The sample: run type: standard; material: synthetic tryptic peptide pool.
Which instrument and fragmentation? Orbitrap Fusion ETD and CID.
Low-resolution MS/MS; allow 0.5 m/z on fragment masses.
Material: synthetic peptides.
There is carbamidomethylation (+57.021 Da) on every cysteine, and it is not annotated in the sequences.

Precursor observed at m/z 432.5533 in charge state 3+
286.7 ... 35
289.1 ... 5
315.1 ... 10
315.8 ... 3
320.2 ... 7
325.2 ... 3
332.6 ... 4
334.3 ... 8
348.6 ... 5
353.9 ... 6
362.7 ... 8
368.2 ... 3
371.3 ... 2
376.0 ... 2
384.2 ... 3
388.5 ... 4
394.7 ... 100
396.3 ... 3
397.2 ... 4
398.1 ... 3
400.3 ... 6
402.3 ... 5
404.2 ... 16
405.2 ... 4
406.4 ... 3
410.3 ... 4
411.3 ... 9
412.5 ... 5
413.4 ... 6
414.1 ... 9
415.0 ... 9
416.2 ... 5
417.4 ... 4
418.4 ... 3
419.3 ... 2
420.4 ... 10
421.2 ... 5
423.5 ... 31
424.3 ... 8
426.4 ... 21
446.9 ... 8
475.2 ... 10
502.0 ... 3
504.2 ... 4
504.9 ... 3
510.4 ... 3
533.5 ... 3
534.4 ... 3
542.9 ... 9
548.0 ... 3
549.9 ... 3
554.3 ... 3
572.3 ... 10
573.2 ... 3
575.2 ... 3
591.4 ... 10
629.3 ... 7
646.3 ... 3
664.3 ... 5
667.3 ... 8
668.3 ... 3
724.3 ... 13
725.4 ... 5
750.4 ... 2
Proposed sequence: GGPGRELGPADGGR [confident]
Molecular formula: C52H86N20O19
Theoretical neutral mass: 1294.6378 Da
Mass error: +0.2 ppm
Backbone bonds with an ion: 7 of 13
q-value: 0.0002
Termini: one end was not made by the enzyme
Residues whose order the peaks leave open: G4-L7, G12-R14
Assignments:
286.7 ... 35 y6++
289.1 ... 5 y3
315.1 ... 10 y7++
315.8 ... 3 none
320.2 ... 7 none
325.2 ... 3 none
332.6 ... 4 none
334.3 ... 8 none
348.6 ... 5 none
353.9 ... 6 none
362.7 ... 8 b8++ or y8-H2O++
368.2 ... 3 none
371.3 ... 2 none
376.0 ... 2 none
384.2 ... 3 none
388.5 ... 4 none
394.7 ... 100 y12+++
396.3 ... 3 none
397.2 ... 4 none
398.1 ... 3 none
400.3 ... 6 none
402.3 ... 5 none
404.2 ... 16 y4
405.2 ... 4 y4 13C
406.4 ... 3 none
410.3 ... 4 none
411.3 ... 9 b9++
412.5 ... 5 none
413.4 ... 6 none
414.1 ... 9 none
415.0 ... 9 none
416.2 ... 5 none
417.4 ... 4 none
418.4 ... 3 none
419.3 ... 2 none
420.4 ... 10 none
421.2 ... 5 none
423.5 ... 31 none
424.3 ... 8 none
426.4 ... 21 none
446.9 ... 8 none
475.2 ... 10 y5
502.0 ... 3 none
504.2 ... 4 none
504.9 ... 3 none
510.4 ... 3 none
533.5 ... 3 none
534.4 ... 3 none
542.9 ... 9 y11++
548.0 ... 3 none
549.9 ... 3 none
554.3 ... 3 none
572.3 ... 10 y6
573.2 ... 3 y6 13C
575.2 ... 3 none
591.4 ... 10 y12++
629.3 ... 7 y7
646.3 ... 3 none
664.3 ... 5 none
667.3 ... 8 b7
668.3 ... 3 b7 13C
724.3 ... 13 b8
725.4 ... 5 none
750.4 ... 2 none